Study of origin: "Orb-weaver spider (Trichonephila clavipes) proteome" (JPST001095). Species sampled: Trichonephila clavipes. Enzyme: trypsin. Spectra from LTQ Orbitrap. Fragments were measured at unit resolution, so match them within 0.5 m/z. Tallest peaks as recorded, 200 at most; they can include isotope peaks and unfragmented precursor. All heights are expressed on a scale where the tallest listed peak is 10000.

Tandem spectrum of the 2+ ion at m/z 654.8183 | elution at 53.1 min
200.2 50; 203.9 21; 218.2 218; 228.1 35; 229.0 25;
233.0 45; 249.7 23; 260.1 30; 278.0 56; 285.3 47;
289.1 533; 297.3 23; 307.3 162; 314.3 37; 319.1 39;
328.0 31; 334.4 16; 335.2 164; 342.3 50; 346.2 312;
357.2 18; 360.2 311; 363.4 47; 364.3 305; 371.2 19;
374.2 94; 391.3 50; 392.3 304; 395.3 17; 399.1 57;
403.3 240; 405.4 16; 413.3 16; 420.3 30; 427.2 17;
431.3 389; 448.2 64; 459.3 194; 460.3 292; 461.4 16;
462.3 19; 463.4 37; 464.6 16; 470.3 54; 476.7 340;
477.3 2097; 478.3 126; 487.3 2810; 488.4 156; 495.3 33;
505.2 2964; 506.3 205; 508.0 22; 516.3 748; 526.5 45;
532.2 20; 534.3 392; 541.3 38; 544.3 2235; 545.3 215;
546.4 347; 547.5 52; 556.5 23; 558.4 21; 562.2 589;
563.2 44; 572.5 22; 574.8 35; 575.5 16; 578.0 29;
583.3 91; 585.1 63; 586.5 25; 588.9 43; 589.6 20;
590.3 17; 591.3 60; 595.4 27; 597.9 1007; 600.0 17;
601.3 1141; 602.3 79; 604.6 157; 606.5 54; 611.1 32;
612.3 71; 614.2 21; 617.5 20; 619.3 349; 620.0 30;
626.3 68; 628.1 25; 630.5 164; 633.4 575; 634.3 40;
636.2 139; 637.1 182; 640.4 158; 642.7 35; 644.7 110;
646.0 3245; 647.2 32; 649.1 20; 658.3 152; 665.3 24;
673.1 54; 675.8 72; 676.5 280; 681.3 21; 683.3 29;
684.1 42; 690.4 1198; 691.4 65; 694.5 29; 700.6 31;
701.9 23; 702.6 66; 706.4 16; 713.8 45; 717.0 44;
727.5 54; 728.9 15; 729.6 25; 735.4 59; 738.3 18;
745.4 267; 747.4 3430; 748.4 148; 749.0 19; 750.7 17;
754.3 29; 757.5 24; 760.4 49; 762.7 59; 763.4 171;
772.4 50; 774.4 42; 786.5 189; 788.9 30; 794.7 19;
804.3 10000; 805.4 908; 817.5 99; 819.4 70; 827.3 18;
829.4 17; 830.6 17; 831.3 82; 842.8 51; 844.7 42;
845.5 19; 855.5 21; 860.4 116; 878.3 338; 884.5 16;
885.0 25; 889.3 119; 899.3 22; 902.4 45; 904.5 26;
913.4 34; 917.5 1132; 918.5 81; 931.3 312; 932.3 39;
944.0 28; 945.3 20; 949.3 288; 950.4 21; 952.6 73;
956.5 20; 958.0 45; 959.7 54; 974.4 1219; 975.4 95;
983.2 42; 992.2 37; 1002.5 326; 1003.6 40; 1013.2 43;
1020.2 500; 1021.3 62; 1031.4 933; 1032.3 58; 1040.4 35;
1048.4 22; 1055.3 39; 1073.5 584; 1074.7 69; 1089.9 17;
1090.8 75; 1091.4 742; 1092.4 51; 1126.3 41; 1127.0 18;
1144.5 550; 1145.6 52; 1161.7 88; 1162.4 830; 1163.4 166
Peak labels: 218.2 (y2 +AK), 289.1 (y3 +A), 360.2 (y4 +A), 431.3 (y5 +A), 546.4 (y6 +D), 633.4 (y7 +S), 690.4 (y8 +G), 747.4 (y9 +G), 804.3 (y10 +G), 917.5 (y11 +L), 974.4 (y12 +G), 1031.4 (y13 +G), 516.3 (y13²⁺), 597.9 (y14²⁺ +Y), 392.3 (b5), 505.2 (b6 +L), 562.2 (b7 +G), 619.3 (b8 +G), 676.5 (b9 +G), 878.3 (b11 +SD), 949.3 (b12 +A), 1020.2 (b13 +A), 1091.4 (b14 +A), 1162.4 (b15 +A), 487.3 (b6-H2O), 544.3 (b7-H2O), 601.3 (b8-H2O), 745.4 (b10-H2O), 931.3 (b12-H2O), 1002.5 (b13-H2O), 1073.5 (b14-H2O), 1144.5 (b15-H2O), 477.3 (a6), 534.3 (a7), 646.0 (parent-H2O²⁺), 488.4 (b6-H2O 13C), 506.3 (b6 13C), 545.3 (b7-H2O 13C), 547.5 (y6 13C), 563.2 (b7 13C), 602.3 (b8-H2O 13C), 634.3 (y7 13C), 691.4 (y8 13C), 748.4 (y9 13C), 805.4 (y10 13C), 918.5 (y11 13C), 932.3 (b12-H2O 13C), 950.4 (b12 13C), 975.4 (y12 13C), 1003.6 (b13-H2O 13C), 1021.3 (b13 13C), 1032.3 (y13 13C), 1074.7 (b14-H2O 13C), 1092.4 (b14 13C), 1145.6 (b15-H2O 13C), 1163.4 (b15 13C)
Suggested sequence: GGYGGLGGGSDAAAAK (90%)
Modified residues: none; Precursor error: +8.7 ppm; Share of listed intensity explained: 85%; Backbone bonds with an ion: 14 of 15; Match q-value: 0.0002; Protein: Major ampullate spidroin 3B variant 2 (MaSp3B2, A0A8X7BMF5); Protein positions: 1343-1358; Order not fixed by the main ion series: none